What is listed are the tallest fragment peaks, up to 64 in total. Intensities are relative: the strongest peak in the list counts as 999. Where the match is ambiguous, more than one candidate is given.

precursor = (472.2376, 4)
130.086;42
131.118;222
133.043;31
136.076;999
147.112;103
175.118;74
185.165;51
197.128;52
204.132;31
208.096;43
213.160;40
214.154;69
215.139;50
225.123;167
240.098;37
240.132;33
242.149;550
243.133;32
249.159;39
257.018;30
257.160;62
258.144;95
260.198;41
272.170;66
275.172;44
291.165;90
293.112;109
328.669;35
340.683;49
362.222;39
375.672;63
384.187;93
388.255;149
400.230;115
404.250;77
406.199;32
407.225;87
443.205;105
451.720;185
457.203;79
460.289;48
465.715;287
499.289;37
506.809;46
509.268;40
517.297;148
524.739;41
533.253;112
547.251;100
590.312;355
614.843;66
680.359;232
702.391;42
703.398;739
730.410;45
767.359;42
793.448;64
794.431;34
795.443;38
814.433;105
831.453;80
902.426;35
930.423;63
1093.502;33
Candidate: KNHVC[+57.0215]QYYIYELQK
Assignment confidence: 99%
Intensity explained: 39%
Species: Homo sapiens
Residues the ladder does not order: K1-Q6
Matched peaks: 130.086 [y1-17]; 133.043 [Imm-C(cam)]; 136.076 [Imm-Y]; 147.112 [y1]; 257.160 [y2-18]; 258.144 [y2-17]; 275.172 [y2]; 340.683 [y5^2]; 375.672 [b6-17^2]; 384.187 [b6^2]; 388.255 [y3]; 406.199 [int(IYE)]; 465.715 [b7^2]; 499.289 [y4-18]; 517.297 [y4]; 547.251 [b8^2]; 680.359 [y5]; 767.359 [b6]; 793.448 [y6]; 902.426 [a7]; 930.423 [b7]; 1093.502 [b8]

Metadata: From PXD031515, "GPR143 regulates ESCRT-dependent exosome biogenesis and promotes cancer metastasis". Species sampled: Homo sapiens. The experiment used Q Exactive as its mass spectrometer.